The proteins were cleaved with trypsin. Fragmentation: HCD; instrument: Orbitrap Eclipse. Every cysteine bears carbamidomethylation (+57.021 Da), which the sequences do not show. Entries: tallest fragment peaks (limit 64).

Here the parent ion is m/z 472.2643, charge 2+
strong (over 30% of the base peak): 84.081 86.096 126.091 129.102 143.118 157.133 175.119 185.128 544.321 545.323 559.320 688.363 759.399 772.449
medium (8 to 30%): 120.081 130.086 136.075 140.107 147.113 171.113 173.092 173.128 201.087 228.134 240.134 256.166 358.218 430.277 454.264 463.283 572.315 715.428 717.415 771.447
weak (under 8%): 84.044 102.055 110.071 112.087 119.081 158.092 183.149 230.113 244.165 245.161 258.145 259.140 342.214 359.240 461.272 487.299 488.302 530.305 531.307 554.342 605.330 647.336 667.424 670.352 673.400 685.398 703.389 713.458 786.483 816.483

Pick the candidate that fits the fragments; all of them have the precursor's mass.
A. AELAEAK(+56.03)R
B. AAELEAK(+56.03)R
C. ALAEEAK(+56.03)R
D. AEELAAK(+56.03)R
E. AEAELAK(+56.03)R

Pick C, ALAEEAK(+56.03)R.

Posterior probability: 90%
Matched peaks: 84.044 imm. E-H2O, 86.096 imm. L/I, 102.055 imm. E, 112.087 imm. R-NH3, 157.133 a2, 158.092 y1-NH3, 175.119 y1, 185.128 b2, 256.166 b3, 342.214 y2-NH3, 359.240 y2, 430.277 y3, 559.320 y4, 670.352 y5-H2O, 688.363 y5, 759.399 y6